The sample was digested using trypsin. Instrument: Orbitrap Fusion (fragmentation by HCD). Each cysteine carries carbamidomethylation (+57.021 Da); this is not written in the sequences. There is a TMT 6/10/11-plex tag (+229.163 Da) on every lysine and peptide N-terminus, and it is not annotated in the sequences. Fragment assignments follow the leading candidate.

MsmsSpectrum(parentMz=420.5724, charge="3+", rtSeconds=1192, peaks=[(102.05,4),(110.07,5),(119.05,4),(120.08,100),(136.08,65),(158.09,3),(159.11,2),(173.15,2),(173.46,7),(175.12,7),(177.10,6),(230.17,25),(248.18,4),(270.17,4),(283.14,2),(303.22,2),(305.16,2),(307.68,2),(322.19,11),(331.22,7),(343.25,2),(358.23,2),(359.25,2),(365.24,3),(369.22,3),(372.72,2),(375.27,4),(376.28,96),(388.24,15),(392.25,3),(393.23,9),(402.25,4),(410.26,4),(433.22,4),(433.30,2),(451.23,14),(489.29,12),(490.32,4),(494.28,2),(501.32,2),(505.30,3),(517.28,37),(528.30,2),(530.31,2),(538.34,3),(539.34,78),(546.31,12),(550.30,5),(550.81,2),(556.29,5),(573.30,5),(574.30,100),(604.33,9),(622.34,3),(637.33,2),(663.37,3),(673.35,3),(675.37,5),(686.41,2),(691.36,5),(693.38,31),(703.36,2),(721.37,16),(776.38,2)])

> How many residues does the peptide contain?
Its length is 7 residues.

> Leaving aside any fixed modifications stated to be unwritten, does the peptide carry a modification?
No modifications to list.

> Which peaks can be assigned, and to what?
102.05 is Imm-E; 120.08 is Imm-F; 136.08 is Imm-Y; 230.17 is intact tag; 270.17 is y2 2+; 303.22 is a1; 331.22 is b1; 359.25 is y1-NH3; 376.28 is y1; 388.24 is b2; 489.29 is a3; 517.28 is b3; 539.34 is y2; 546.31 is a4; 556.29 is b4-H2O; 574.30 is b4; 686.41 is y3; 693.38 is a5; 703.36 is b5-H2O; 721.37 is b5

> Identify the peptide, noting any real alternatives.
TGEGFYK
ID confidence: firm, 99%

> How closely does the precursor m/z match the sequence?
From the calculated m/z, 420.5727, an error of -0.8 ppm follows.

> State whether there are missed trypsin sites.
Count: 0.

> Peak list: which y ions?
y1, y2 and y3.